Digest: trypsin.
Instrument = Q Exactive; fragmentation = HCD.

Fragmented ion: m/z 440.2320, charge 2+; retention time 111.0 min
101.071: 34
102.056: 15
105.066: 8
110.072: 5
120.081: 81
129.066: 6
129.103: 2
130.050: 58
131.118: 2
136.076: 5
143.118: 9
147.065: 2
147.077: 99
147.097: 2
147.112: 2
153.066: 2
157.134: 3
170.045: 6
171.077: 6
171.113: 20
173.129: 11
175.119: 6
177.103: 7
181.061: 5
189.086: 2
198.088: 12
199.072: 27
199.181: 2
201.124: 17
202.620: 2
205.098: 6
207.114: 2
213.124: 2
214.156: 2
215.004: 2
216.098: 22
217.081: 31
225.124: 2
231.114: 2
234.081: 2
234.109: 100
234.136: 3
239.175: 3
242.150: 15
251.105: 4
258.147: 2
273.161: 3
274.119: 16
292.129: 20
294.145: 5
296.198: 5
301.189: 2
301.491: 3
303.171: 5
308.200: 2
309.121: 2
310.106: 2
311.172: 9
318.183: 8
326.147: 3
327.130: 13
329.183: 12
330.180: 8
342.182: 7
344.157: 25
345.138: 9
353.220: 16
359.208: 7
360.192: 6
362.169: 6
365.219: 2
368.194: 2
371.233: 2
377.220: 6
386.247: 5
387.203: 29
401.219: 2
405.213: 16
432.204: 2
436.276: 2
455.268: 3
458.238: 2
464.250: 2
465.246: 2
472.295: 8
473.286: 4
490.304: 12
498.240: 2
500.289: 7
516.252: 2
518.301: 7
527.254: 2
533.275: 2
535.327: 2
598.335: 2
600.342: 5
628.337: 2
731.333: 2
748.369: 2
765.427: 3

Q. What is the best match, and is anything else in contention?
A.
1. LGFSLQSQ 99%

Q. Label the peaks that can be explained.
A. 101.071: Imm-Q | 120.081: Imm-F | 129.066: y1-H2O | 130.050: y1-NH3 | 143.118: a2 | 147.077: y1 | 171.113: b2 | 173.129: internal-SL-CO | 177.103: internal-GF-CO | 201.124: internal-SL | 205.098: internal-GF | 214.156: internal-LQ-CO | 216.098: y2-H2O | 217.081: y2-NH3 | 234.109: y2 | 242.150: internal-LQ | 274.119: internal-GFS-H2O | 292.129: internal-GFS | 311.172: internal-SLQ-H2O | 318.183: b3 | 329.183: internal-SLQ | 344.157: y3-H2O | 345.138: y3-NH3 | 362.169: y3 | 377.220: a4 | 387.203: b4-H2O | 405.213: b4 | 490.304: a5 | 500.289: b5-H2O | 518.301: b5 | 748.369: y7-H2O